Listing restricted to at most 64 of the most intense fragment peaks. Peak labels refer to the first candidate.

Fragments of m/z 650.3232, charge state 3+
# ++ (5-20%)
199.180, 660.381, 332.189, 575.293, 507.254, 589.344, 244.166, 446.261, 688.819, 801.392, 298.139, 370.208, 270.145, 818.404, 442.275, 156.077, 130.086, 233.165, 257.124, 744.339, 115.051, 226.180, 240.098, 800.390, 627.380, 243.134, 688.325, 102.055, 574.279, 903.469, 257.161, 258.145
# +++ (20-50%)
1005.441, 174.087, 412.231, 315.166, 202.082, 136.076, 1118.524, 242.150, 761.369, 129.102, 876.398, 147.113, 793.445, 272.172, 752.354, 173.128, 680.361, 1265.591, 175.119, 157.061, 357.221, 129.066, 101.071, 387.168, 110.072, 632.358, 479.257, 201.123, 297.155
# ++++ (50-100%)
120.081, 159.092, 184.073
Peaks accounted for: 147.113 = y1 | 412.231 = y3 | 575.293 = y4 | 761.369 = y5 | 876.398 = y6 | 1005.441 = y7 | 1118.524 = y8 | 1265.591 = y9 | 202.082 = b2 | 315.166 = b3 | 129.102 = y1-H2O | 130.086 = y1-NH3 | 257.161 = y2-H2O | 258.145 = y2-NH3 | 744.339 = y5-NH3 | 688.325 = y10-H2O++ | 688.819 = y10-NH3++ | 752.354 = y11-H2O++ | 184.073 = b2-H2O | 297.155 = b3-H2O | 298.139 = b3-NH3 | 174.087 = a2 | 173.128 = int(SL-CO) | 201.123 = int(SL) | 242.150 = int(LQ) | 243.134 = int(LE) | 257.124 = int(QQ) | 370.208 = int(LQQ) | 101.071 = imm. Q | 102.055 = imm. E | 110.072 = imm. H | 120.081 = imm. F | 136.076 = imm. Y | 159.092 = imm. W
First choice: NSLLQQFLEDWYHQK
Probability correct: 99%
Mods: none
Error: -0.1 ppm
Backbone bonds with an ion: 10 of 14
From protein: Hyaluronan synthase 3 (HAS3, O00219)
Order taken from the database: N1-S2, L4-Q6, H13-Q14

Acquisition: Species sampled: Homo sapiens. Sample conditions: material: bladder tissue; method: LC-MS/MS, Q Exactive HF. Proteins were digested with trypsin. Fragmentation type: HCD.